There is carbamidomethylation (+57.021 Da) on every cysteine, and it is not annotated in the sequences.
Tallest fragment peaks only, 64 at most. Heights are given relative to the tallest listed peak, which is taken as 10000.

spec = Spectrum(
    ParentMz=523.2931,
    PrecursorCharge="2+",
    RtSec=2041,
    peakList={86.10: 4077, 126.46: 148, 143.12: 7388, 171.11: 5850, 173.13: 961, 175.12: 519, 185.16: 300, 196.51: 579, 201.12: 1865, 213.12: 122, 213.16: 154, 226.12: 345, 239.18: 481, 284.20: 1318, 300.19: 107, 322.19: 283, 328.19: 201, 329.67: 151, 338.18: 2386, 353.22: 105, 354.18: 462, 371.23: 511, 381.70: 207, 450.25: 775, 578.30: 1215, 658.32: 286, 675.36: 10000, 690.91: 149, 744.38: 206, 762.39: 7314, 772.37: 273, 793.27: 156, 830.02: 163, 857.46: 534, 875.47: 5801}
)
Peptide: AVLSPQQFR
Probability: 99%
Modified residues: none
Molecular formula: C47H76N14O13
Share of listed intensity explained: 95%
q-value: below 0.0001
From protein: Peptide-methionine (R)-S-oxide reductase (SMACR_06318, A0A8S9A182)
Protein positions: 81-89
Protein's organism: Sordaria macrospora
Ion assignments:
- 175.12: y1
- 322.19: y2
- 450.25: y3
- 578.30: y4
- 675.36: y5
- 338.18: y5++
- 762.39: y6
- 381.70: y6++
- 875.47: y7
- 171.11: b2
- 284.20: b3
- 371.23: b4
- 329.67: y5-NH3++
- 744.38: y6-H2O
- 857.46: y7-H2O
- 353.22: b4-H2O
- 143.12: a2
- 173.13: int(LS-CO)
- 185.16: int(VL-CO)
- 201.12: int(LS)
- 213.16: int(VL)
- 226.12: int(PQ)
- 300.19: int(VLS)
- 354.18: int(PQQ)
- 86.10: immonium L/I

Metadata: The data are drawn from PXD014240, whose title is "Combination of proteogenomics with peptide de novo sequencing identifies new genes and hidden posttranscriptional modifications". Source species: Sordaria macrospora. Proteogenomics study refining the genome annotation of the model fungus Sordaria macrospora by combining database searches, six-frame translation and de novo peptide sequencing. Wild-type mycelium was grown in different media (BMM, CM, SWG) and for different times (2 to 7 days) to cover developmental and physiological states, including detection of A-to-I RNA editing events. Cleavage enzyme: trypsin.